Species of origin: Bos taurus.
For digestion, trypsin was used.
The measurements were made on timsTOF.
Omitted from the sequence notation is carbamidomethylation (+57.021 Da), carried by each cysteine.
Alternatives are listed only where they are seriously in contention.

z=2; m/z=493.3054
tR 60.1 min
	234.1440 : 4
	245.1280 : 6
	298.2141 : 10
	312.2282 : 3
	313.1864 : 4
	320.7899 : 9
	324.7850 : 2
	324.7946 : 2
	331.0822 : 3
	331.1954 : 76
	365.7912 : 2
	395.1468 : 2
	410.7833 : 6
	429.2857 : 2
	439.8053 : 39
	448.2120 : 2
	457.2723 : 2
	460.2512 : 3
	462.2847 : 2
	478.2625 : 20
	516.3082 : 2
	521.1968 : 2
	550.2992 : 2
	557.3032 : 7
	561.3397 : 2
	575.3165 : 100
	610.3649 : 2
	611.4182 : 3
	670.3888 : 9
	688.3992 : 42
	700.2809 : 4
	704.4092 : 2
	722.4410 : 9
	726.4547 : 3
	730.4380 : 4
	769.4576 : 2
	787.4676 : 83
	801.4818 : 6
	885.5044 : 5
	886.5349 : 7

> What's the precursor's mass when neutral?
984.596 Da, obtained as 2 × (m/z − 1.00728).

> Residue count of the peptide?
9 residues in total.

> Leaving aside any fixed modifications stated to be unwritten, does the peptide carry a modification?
Modifications to report: none.

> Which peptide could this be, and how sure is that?
VVVLPFPSK
Probability correct: 0.99
Lower-ranked matches: nothing close

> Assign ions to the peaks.
ion	m/z
y2	234.1440
PF internal	245.1280
b3	298.2141
VVL internal	312.2282
y3-H2O	313.1864
y3	331.1954
y4-H2O	460.2512
y4	478.2625
y5-H2O	557.3032
y5	575.3165
y6-H2O	670.3888
y6	688.3992
y7-H2O	769.4576
y7	787.4676
y8	886.5349

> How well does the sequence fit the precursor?
The expected m/z is 493.3077, making the error -4.6 ppm.